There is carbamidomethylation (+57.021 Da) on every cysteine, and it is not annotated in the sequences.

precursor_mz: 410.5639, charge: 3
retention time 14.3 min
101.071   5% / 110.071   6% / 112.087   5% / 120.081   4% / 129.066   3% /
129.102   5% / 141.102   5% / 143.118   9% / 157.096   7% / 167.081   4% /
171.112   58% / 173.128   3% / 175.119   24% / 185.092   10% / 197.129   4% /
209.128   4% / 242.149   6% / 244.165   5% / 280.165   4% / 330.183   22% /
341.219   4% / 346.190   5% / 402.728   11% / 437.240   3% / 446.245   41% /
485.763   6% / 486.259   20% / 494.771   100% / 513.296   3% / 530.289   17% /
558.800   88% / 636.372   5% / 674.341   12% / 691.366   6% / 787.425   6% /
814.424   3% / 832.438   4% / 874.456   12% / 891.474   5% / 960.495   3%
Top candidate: LGAPSITCVRR
Reliability: 0.99
Mods: only the fixed ones | Chemical formula: C51H92N18O15S | Calculated mass: 1228.6710 Da | Explained intensity: 89% | Bonds covered: 7 of 10
Labelled peaks: 101.07 -> int. GA-CO | 112.09 -> R-NH3 immonium | 129.07 -> int. GA | 143.12 -> a2 | 157.10 -> int. PS-CO | 167.08 -> int. PS-H2O | 171.11 -> b2 | 175.12 -> y1 | 185.09 -> int. PS | 242.15 -> b3 | 330.18 -> y8(3+) | 346.19 -> y5(2+) | 402.73 -> y6(2+) | 437.24 -> y7-H2O(2+) | 446.25 -> y7(2+) | 485.76 -> y8-H2O(2+) | 486.26 -> y8-NH3(2+) | 494.77 -> y8(2+) | 530.29 -> y9(2+) | 558.80 -> y10(2+) | 674.34 -> y5-NH3 | 691.37 -> y5 | 787.43 -> y6-NH3 | 874.46 -> y7-NH3 | 891.47 -> y7

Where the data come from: Digestion protease: trypsin. These spectra were measured on Orbitrap Exploris 480.